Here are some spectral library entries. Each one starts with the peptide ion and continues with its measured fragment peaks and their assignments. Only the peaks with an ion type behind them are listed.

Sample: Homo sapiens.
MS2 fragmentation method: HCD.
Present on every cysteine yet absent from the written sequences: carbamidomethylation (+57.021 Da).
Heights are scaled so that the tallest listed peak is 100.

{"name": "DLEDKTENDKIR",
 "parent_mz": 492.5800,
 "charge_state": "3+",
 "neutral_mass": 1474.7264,
 "peak_list": [[175.120, 10.2, "y1"], [201.124, 100.0, "a2"], [229.119, 15.9, "b2"], [244.130, 3.8, "int DK"], [288.203, 8.7, "y2"], [323.188, 3.9, "y5(2+)"], [416.299, 14.0, "y3"], [416.545, 2.4, "y10(3+)"], [438.233, 7.4, "y7(2+)"], [454.241, 10.1, "y11(3+)"], [486.577, 3.1, "precursor-H2O(3+)"], [486.913, 10.6, "precursor-NH3(3+)"], [502.281, 26.6, "y8(2+)"], [531.324, 6.3, "y4"], [550.793, 3.6, "y9-H2O(2+)"], [551.285, 7.5, "y9-NH3(2+)"], [559.796, 33.3, "y9(2+)"], [615.312, 60.2, "y10-H2O(2+)"], [624.317, 63.4, "y10(2+)"], [645.376, 11.9, "y5"], [680.858, 3.2, "y11(2+)"], [702.325, 2.9, "b6"], [774.415, 13.5, "y6"], [875.465, 20.1, "y7"]]}
How sure: 0.90

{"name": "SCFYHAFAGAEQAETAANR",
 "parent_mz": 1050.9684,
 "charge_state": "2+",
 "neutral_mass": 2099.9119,
 "peak_list": [[110.071, 56.6, "immonium H"], [120.081, 23.4, "immonium F"], [175.119, 18.3, "y1"], [181.108, 9.5, "int HA-CO"], [209.103, 25.9, "int HA"], [248.070, 58.9, "b2"], [272.135, 7.0, "y2-NH3"], [273.134, 10.6, "int YH-CO"], [301.130, 15.2, "int YH"], [356.172, 9.8, "int HAF"], [360.199, 7.9, "y3"], [372.166, 12.0, "int YHA"], [395.138, 59.5, "b3"], [431.236, 7.9, "y4"], [448.198, 10.8, "int FYH"], [519.234, 6.9, "int FYHA"], [530.207, 9.1, "a4"], [532.284, 26.9, "y5"], [558.202, 11.5, "b4"], [661.326, 9.9, "y6"], [667.265, 48.3, "a5"], [695.261, 52.9, "b5"], [732.364, 11.5, "y7"], [738.303, 24.1, "a6"], [766.299, 61.8, "b6"], [772.366, 21.0, "y15(2+)"], [860.423, 23.4, "y8"], [885.373, 8.8, "a7"], [913.367, 23.1, "b7"], [984.402, 14.8, "b8"], [989.464, 18.3, "y9"], [1060.502, 14.1, "y10"], [1117.523, 77.4, "y11"], [1188.559, 77.2, "y12"], [1335.628, 100.0, "y13"], [1406.665, 89.1, "y14"], [1543.725, 28.2, "y15"]]}
How sure: 0.99

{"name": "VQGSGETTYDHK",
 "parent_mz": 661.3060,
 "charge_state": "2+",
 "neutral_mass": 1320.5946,
 "peak_list": [[110.072, 4.4, "immonium H"], [129.103, 3.2, "y1-H2O"], [147.113, 5.5, "y1"], [186.088, 4.7, "int QG"], [187.072, 2.4, "int GE"], [200.140, 5.8, "a2"], [211.108, 25.4, "b2-NH3"], [228.135, 51.6, "b2"], [266.161, 6.7, "y2-H2O"], [284.172, 28.0, "y2"], [285.156, 9.8, "b3"], [399.199, 8.0, "y3"], [547.742, 5.1, "y10(2+)"], [562.263, 7.1, "y4"], [602.766, 17.3, "y11-H2O(2+)"], [603.260, 32.3, "y11-NH3(2+)"], [611.771, 8.8, "y11(2+)"], [652.798, 3.1, "precursor-NH3(2+)"], [663.312, 7.1, "y5"], [764.359, 13.3, "y6"], [893.402, 3.7, "y7"], [950.424, 14.4, "y8"], [1037.454, 11.5, "y9"], [1076.467, 16.8, "y10-H2O"], [1094.476, 100.0, "y10"], [1205.508, 8.3, "y11-NH3"]]}
How sure: 0.99